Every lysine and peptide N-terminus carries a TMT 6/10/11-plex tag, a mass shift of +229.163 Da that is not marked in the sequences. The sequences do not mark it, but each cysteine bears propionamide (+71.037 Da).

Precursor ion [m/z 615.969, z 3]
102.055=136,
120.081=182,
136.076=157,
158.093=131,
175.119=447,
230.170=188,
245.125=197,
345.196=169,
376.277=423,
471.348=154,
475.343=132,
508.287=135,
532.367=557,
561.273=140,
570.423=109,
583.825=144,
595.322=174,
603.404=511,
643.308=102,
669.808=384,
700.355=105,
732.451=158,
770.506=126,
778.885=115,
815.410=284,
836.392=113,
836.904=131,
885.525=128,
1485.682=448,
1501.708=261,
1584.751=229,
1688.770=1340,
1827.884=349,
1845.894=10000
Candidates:
* DSEREGQGYSFVSR 0.99
Theoretical neutral mass: 1844.8856 Da
Matched intensity: 76%
Cleavages seen: 8 of 13
Organism: Mus musculus
Precursor neutral mass: 1844.885 Da
Residues whose order the peaks leave open: S2-E3, R4-Q7, G8-Y9
Peak annotations:
mz,ion
175.119,y1
508.287,y4
595.322,y5
815.410,y7
643.308,y11^2
1501.708,y13
345.196,b1
561.273,b3
669.808,b10^2
1485.682,b11
1584.751,b12
836.392,b13^2
158.093,y1-NH3
245.125,y2-NH3
700.355,b4-NH3
1845.894,parent
102.055,immonium E
120.081,immonium F
136.076,immonium Y
230.170,tag ion

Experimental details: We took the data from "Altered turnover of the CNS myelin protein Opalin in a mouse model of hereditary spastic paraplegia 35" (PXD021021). Organism(s): Mus musculus. The sample: material: brain myelin; mixed conditions: wild type and FA2H knockout at 6, 13 and 17 months. Proteolytic enzyme: trypsin. Analysis was carried out on LTQ Orbitrap Velos. These are deconvoluted peaks, so an ion of higher charge, the precursor included, can appear at its 1+ m/z.